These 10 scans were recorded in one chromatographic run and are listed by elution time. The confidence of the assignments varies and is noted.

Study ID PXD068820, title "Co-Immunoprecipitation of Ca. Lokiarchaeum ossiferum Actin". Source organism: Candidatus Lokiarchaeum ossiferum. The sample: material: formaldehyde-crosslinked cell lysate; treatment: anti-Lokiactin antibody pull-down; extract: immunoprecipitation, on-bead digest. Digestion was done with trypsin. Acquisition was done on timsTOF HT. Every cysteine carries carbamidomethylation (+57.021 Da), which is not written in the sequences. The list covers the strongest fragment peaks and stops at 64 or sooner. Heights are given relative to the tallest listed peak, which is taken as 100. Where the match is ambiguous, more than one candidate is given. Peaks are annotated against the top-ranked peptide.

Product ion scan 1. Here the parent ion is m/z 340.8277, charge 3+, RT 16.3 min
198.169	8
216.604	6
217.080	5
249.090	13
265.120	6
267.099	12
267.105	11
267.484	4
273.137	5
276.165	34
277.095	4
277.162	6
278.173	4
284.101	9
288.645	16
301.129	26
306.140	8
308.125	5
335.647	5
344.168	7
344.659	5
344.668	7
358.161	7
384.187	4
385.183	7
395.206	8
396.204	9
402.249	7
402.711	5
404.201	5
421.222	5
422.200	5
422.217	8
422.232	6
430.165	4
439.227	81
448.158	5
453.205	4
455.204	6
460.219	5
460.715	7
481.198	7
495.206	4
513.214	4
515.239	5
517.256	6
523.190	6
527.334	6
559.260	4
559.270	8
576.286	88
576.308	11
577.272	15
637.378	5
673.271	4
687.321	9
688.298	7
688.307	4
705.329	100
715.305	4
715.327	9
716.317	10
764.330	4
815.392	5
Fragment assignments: y_2 (276.165) | y_3 (439.227) | y_4 (576.286) | y_4 2+ (288.645) | y_5 (705.329) | y_7 2+ (460.219) | b_2 (217.080) | y_3-H2O (421.222) | y_3-NH3 (422.200) | y_4-NH3 (559.260) | y_5-H2O (687.321) | y_5-NH3 (688.307) | y_5-H2O 2+ (344.168) | y_5-NH3 2+ (344.659) | EH internal (267.105) | HY internal (301.129) | DVEH internal (481.198)
Proposed sequence: TDVEHYTR
ID confidence: 99%
Not ruled out: -
Mass error: -5.8 ppm; Backbone bonds with an ion: 6 of 7; Protein's organism: Candidatus Lokiarchaeum; Precursor neutral mass: 1019.461 Da; Residues whose order the peaks leave open: T7-R8

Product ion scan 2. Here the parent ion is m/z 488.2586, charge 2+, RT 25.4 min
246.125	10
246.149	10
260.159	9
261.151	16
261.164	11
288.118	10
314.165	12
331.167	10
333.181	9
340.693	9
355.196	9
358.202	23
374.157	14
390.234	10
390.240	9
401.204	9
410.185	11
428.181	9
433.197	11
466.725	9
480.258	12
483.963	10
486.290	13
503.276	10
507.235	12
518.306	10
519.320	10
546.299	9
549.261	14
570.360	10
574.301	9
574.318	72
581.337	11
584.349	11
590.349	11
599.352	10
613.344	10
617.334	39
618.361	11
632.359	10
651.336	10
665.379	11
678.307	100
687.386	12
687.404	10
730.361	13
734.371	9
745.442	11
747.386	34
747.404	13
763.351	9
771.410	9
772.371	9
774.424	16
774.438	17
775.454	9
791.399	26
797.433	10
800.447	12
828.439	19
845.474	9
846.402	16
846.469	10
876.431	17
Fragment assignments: y_2 (261.151) | y_4 (503.276) | y_5 (574.318) | y_6 (687.404) | y_7 (774.438) | y_8 (845.474) | b_3 (288.118) | b_4 (401.204) | y_8-NH3 (828.439)
Proposed sequence: EASIAEINK at M+1
ID confidence: 99%
Not ruled out: -
Backbone bonds with an ion: 6 of 8; Protein's organism: Candidatus Lokiarchaeum; Precursor neutral mass: 974.503 Da (M+1 peak); Residues whose order the peaks leave open: E6-I7, N8-K9

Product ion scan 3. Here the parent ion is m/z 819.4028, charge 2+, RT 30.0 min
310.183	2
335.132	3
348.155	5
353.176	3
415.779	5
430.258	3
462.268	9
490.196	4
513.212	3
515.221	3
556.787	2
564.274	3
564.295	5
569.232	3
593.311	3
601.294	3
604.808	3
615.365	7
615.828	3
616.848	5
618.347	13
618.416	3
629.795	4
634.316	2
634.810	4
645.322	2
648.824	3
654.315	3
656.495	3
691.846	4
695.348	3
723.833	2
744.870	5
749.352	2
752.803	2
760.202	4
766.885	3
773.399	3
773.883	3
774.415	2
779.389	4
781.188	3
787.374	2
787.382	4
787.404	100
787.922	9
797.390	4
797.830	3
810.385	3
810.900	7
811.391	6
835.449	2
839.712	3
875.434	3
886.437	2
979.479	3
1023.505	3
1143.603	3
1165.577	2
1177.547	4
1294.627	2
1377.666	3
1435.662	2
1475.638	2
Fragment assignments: y_9 (1023.505) | b_4 (515.221) | precursor-NH3 2+ (810.385)
Proposed sequence: WAQEVNDKGDALYK at M+1
ID confidence: 55%
Not ruled out: -
Precursor neutral mass: 1636.791 Da (M+1 peak)

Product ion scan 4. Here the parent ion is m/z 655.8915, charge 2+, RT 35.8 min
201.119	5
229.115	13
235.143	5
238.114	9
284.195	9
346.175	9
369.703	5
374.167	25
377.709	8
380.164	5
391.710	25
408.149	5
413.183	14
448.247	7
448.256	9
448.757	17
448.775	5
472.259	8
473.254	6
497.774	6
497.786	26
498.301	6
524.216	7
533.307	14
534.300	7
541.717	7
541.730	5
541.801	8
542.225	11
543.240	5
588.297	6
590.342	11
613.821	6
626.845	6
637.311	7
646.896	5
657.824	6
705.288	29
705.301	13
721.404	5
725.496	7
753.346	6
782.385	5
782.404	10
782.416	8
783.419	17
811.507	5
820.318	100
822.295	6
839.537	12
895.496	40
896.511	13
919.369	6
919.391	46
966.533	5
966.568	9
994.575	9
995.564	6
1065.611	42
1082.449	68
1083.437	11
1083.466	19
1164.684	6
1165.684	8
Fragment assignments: no assignments
Proposed sequence: unknown
Precursor neutral mass: 1309.768 Da

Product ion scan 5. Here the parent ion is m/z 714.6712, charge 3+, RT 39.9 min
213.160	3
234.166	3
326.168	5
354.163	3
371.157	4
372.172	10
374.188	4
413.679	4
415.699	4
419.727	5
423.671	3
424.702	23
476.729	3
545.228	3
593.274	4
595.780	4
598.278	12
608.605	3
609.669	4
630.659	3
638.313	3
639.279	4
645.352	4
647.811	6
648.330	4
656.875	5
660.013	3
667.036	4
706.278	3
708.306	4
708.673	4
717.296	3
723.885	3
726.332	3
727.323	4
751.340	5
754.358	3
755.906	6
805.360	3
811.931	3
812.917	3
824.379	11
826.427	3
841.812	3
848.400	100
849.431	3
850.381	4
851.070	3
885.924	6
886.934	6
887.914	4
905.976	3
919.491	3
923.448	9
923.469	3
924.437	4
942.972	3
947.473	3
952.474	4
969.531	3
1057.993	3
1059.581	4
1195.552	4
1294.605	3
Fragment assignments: no assignments
Proposed sequence: unknown
Precursor neutral mass: 2140.992 Da

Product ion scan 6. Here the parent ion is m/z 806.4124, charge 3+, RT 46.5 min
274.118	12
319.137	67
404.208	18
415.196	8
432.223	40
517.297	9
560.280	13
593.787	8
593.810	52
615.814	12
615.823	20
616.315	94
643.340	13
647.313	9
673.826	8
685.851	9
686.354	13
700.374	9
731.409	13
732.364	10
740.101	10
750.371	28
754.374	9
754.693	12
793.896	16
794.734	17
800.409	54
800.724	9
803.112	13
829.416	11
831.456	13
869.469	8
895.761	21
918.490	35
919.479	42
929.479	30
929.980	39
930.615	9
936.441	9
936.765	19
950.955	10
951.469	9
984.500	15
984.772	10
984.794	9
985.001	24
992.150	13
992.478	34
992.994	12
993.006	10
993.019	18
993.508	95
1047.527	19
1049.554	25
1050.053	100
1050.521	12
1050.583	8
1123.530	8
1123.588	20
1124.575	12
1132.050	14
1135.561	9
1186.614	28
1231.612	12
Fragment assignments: y_4 (404.208) | y_5 (517.297) | y_8 (831.456) | y_9 (918.490) | y_15 2+ (829.416) | y_17 2+ (929.479) | y_18 2+ (993.508) | y_19 2+ (1050.053) | y_19 3+ (700.374) | y_20 2+ (1123.588) | b_3 (319.137) | b_4 (432.223) | b_5 (560.280) | b_6 (647.313) | b_12 2+ (686.354) | b_13 2+ (750.371) | b_14 2+ (793.896) | y_18-H2O 2+ (984.500) | y_18-NH3 2+ (985.001) | b_4-NH3 (415.196) | precursor-H2O 3+ (800.409) | y_17 2+ isotope (929.980)
Proposed sequence: NGFIQSLKDDPRQSTNVLGEAK
ID confidence: 75%
Not ruled out: -
Precursor neutral mass: 2416.215 Da

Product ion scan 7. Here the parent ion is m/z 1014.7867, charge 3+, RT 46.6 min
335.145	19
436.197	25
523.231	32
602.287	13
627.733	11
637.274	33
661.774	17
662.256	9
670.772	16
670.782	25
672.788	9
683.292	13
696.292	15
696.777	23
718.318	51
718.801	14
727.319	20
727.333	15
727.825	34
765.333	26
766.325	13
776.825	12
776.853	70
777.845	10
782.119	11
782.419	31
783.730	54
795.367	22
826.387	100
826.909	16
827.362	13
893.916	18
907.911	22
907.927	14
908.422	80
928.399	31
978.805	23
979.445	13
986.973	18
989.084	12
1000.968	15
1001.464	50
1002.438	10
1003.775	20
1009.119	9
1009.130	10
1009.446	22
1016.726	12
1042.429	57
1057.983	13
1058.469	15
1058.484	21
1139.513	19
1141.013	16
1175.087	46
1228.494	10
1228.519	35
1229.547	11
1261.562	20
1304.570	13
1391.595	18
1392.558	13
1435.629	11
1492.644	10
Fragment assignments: y_2 (335.145) | y_3 (436.197) | y_4 (523.231) | y_5 (637.274) | y_6 (765.333) | y_7 (928.399) | y_8 (1042.429) | y_9 (1228.519) | y_10 (1391.595) | y_10 2+ (696.292) | y_12 2+ (795.367) | b_14 2+ (670.782) | b_15 2+ (727.319) | b_16 2+ (776.853) | b_17 2+ (826.387) | b_18 2+ (907.927) | b_19 2+ (1000.968) | b_20 2+ (1057.983) | b_21 2+ (1139.513) | b_14-H2O 2+ (661.774) | b_15-H2O (1435.629) | b_15-H2O 2+ (718.318) | precursor-NH3 3+ (1009.119) | b_15 2+ isotope (727.825) | precursor-NH3 3+ isotope (1009.446) | b_20 2+ isotope (1058.484)
Proposed sequence: AHHCGMGTASTAASIVVYWNYQNSTCR
ID confidence: 90%
Not ruled out: -
Mass error: +1.7 ppm; Backbone bonds with an ion: 12 of 26; Protein's organism: Achromobacter lyticus; Precursor neutral mass: 3041.338 Da; Residues whose order the peaks leave open: A1-S14, C26-R27

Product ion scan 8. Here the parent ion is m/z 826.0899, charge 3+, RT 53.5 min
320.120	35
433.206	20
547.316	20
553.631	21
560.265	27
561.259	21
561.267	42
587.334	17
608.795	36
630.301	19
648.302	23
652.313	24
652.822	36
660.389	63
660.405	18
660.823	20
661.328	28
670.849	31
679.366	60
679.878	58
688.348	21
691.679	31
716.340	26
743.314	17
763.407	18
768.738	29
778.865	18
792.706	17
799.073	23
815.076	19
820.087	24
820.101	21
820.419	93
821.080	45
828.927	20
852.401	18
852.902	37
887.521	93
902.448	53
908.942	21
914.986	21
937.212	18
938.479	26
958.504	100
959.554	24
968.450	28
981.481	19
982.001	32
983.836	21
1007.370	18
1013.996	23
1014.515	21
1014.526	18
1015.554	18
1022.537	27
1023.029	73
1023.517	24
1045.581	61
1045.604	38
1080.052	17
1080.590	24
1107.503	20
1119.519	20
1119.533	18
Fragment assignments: y_8 (887.521) | y_10 (1045.581) | y_11 2+ (587.334) | y_13 2+ (679.366) | y_17 2+ (914.986) | y_18 2+ (958.504) | y_19 2+ (1022.537) | y_21 3+ (768.738) | b_3 (320.120) | b_4 (433.206) | b_5 (561.267) | b_6 (648.302) | b_10 (1119.533) | b_10 2+ (560.265) | b_11 2+ (608.795) | b_12 2+ (652.313) | b_13 2+ (716.340) | b_16 2+ (852.902) | y_13-NH3 2+ (670.849) | b_6-H2O (630.301) | precursor-H2O 3+ (820.087) | precursor-NH3 3+ (820.419)
Proposed sequence: N(deam)GFIQSLKDDPSQSAN(deam)LLAEAKK
ID confidence: 90%
Not ruled out: -
Mass error: -0.6 ppm; Backbone bonds with an ion: 11 of 22; Protein's organism: Staphylococcus aureus; Precursor neutral mass: 2475.248 Da; Residues whose order the peaks leave open: N1-G2, L7-D10, S14-A15, L17-K23

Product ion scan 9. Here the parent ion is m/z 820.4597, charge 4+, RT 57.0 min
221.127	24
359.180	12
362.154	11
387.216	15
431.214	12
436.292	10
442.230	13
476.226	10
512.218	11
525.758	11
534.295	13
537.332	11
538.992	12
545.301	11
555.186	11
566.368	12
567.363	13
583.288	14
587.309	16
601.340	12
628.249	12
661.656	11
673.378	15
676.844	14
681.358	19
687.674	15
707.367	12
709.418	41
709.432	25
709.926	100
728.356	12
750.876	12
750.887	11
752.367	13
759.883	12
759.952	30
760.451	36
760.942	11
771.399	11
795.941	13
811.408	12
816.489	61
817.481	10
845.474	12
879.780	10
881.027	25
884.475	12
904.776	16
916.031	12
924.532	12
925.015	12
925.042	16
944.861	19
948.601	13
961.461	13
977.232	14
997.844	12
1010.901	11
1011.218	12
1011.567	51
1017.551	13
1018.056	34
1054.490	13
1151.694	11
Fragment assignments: no assignments
Proposed sequence: no reliable match
Precursor neutral mass: 3277.810 Da

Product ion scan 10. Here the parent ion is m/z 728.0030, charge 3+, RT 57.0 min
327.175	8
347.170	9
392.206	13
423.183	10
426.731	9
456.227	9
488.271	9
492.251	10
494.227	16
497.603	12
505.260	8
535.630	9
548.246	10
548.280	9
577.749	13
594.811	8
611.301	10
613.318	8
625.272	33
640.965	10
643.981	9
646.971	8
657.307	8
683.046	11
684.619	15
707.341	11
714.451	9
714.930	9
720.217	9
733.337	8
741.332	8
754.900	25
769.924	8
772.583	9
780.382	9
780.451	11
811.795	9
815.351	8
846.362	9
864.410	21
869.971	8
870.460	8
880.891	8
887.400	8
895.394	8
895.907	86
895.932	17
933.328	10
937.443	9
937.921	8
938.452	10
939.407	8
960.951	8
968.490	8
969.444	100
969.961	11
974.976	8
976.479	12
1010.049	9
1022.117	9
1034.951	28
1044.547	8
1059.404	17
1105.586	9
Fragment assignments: y_3 (423.183) | y_4 (494.227) | y_5 (625.272) | y_6 (815.351) | y_8 (1059.404) | y_12 2+ (733.337) | y_15 2+ (895.907) | y_16 2+ (969.444) | y_17 2+ (1034.951) | b_3 (392.206) | b_8 2+ (456.227) | y_9-H2O 2+ (577.749) | y_15-NH3 2+ (887.400) | y_16-CH4SO 2+ (937.443) | b_10-H2O (1105.586)
Proposed sequence: LMFPVEHGVIEDW(kyn)MAM(ox)EK
ID confidence: 90%
Not ruled out: -
Mass error: -3.3 ppm; Backbone bonds with an ion: 10 of 17; Protein's organism: Candidatus Lokiarchaeum; Precursor neutral mass: 2180.987 Da; Residues whose order the peaks leave open: P4-E6, H7-G8, V9-I10, E11-D12, M16-K18